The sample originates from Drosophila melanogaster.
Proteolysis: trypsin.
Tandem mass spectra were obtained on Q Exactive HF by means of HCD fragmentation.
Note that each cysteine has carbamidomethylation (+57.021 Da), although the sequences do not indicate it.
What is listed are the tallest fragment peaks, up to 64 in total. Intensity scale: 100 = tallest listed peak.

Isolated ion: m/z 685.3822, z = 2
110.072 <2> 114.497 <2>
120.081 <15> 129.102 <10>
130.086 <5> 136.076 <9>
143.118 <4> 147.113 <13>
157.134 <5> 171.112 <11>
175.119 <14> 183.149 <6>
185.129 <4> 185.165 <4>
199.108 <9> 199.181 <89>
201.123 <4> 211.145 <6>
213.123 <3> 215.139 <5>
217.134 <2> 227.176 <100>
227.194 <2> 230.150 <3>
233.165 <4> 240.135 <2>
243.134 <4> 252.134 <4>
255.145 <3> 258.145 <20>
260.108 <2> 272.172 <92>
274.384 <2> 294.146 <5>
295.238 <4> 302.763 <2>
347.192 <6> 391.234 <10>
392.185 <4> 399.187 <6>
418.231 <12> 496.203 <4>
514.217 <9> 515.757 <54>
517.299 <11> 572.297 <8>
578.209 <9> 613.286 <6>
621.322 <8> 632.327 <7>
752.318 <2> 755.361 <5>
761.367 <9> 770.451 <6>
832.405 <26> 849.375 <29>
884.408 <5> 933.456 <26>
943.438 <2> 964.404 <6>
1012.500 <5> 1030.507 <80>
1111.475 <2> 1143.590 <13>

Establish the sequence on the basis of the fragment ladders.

Neutral mass 1368.750 Da (precursor m/z 685.3822, 2+).

From the C-terminus, the y series, with water plus one proton (19.018) as its origin:
y1 147.113: +128.095 = K
y3 347.192: +200.079 = a gap that fits A + E (order open)
y4 418.231: +71.039 = A
y5 517.299: +99.068 = V
y6 632.327: +115.028 = D
y7 761.367: +129.040 = E
y8 832.405: +71.038 = A
y9 933.456: +101.051 = T
y10 1030.507: +97.051 = P
y11 1143.590: +113.083 = L/I
Whole peptide (MH+) minus the last y ion: 226.17 = perhaps L/I + L/I

Putting the steps together: {226.17}LPTAEDVA{200.079}K. This is not a full sequence. L stands for leucine or isoleucine, which have the same mass.

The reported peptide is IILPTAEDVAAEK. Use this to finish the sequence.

226.17 Da is II, whose residues add up to 226.168.
200.079 Da is AE, whose residues add up to 200.080.
Calculated mass 1368.750 Da; observed 1368.750 Da.

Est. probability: 0.99
Peak assignments: 147.113: y(1) | 347.192: y(3) | 418.231: y(4) | 517.299: y(5) | 632.327: y(6) | 761.367: y(7) | 832.405: y(8) | 933.456: y(9) | 1030.507: y(10) | 515.757: y(10)^2 | 1143.590: y(11) | 572.297: y(11)^2 | 227.176: b(2) | 129.102: y(1)-H2O | 130.086: y(1)-NH3 | 258.145: y(2)-H2O | 1012.500: y(10)-H2O | 199.181: a(2) | 143.118: int VA-CO | 171.112: int VA | 183.149: int LP-CO | 199.108: int PT | 211.145: int LP | 399.187: int PTAE | 514.217: int PTAED | 613.286: int PTAEDV